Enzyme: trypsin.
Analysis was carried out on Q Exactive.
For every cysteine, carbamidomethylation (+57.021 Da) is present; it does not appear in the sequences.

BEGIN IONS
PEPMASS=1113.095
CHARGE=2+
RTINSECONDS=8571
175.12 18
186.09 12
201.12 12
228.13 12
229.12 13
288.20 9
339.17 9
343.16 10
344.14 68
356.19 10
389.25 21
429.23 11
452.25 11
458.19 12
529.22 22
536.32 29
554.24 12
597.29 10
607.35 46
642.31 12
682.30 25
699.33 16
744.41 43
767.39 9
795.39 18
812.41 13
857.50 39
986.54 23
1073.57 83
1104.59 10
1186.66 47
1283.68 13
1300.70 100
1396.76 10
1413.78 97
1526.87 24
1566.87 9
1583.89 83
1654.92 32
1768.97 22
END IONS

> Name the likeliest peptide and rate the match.
IDDLNAGLLNLSELHAFTLR
Confidence: confident, 99%
Also possible: none

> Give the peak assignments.
175.12 y1
186.09 internal-NA
201.12 a2
228.13 internal-LN
229.12 b2
288.20 y2
343.16 internal-DLN
344.14 b3
356.19 internal-LNAG
389.25 y3
458.19 internal-DDLN
536.32 y4
554.24 b5-NH3
607.35 y5
642.31 b6
682.30 b7-NH3
699.33 b7
744.41 y6
795.39 b8-NH3
812.41 b8
857.50 y7
986.54 y8
1073.57 y9
1104.59 precursor-NH3^2
1186.66 y10
1283.68 y11-NH3
1300.70 y11
1396.76 y12-NH3
1413.78 y12
1526.87 y13
1566.87 y14-NH3
1583.89 y14
1654.92 y15
1768.97 y16

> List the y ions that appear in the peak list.
y1, y2, y3, y4, y5, y6, y7, y8, y9, y10, y11, y12, y13, y14, y15 and y16.

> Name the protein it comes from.
MN-Alpha2 (A0A1L6V006), residues 75 to 94 (not unique: other genes encoding it, 1).